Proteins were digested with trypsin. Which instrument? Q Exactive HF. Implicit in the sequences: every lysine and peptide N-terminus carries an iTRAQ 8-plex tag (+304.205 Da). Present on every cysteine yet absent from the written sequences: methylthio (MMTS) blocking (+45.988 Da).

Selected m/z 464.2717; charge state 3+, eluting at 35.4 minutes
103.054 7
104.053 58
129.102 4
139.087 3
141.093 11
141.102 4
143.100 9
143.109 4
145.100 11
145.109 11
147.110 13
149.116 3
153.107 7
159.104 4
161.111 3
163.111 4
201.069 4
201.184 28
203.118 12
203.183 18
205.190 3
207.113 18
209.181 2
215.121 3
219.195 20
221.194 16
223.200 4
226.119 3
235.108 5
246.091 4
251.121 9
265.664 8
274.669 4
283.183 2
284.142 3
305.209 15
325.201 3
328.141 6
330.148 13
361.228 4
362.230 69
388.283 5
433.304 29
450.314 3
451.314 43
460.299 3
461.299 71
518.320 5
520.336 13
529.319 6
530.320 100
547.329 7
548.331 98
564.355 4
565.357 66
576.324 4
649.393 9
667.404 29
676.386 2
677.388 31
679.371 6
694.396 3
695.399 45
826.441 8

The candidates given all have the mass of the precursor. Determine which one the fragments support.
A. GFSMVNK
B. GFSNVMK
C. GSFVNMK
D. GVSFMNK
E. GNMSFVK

Best fit: D

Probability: 0.99
Interpreted peaks: 530.320 = b3-H2O, 548.331 = b3, 461.299 = b2, 362.230 = b1, 565.357 = y2, 104.053 = M immonium, 695.399 = b4, 451.314 = y1, 677.388 = b4-H2O, 433.304 = a2, 667.404 = a4, 207.113 = internal SF-CO, 305.209 = cleaved tag, 520.336 = a3, 826.441 = b5, 679.371 = y3-NH3, 235.108 = internal SF, 246.091 = internal MN, 274.669 = y2-NH3(2+), 283.183 = y2(2+)